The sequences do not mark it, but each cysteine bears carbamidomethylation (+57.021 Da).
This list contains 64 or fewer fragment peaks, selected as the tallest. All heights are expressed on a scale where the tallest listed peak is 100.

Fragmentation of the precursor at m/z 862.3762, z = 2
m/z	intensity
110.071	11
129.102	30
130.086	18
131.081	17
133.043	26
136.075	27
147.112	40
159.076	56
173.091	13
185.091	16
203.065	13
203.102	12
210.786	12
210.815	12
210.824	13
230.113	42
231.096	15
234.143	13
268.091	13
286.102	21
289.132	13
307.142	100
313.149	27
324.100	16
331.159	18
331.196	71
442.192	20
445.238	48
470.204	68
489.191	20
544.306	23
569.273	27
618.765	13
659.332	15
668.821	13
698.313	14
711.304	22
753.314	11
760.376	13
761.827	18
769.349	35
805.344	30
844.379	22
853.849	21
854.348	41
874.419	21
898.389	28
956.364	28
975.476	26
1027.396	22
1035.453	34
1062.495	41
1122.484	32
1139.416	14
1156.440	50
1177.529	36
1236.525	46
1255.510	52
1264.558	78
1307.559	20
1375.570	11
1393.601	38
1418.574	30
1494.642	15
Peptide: SAATESDSTNTDVNPSK (strong)
Formula: C67H110N20O33 | Calculated monoisotopic mass: 1722.7544 Da | Mass error: -9.6 ppm | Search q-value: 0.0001 | Protein match: GrpE protein homolog (LOC116305516, A0A6P8IZZ6) | Position in protein: 40-56 | Residues the ladder does not order: S1-A2
Labelled peaks: 129.102 y1-H2O | 130.086 y1-NH3 | 131.081 a2 | 147.112 y1 | 159.076 b2 | 230.113 b3 | 234.143 y2 | 313.149 b4-H2O | 331.159 b4 | 331.196 y3 | 442.192 b5-H2O | 445.238 y4 | 544.306 y5 | 659.332 y6 | 760.376 y7 | 874.419 y8 | 975.476 y9 | 1062.495 y10 | 1177.529 y11 | 1264.558 y12 | 1393.601 y13 | 1494.642 y14

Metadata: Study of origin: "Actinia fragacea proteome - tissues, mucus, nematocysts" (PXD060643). The origin of the sample is Actinia fragacea. Recorded for this sample: extract: SDT buffer protein extract, trypsin digest. Protein cleavage by trypsin. Which instrument and fragmentation? Q Exactive HF and HCD.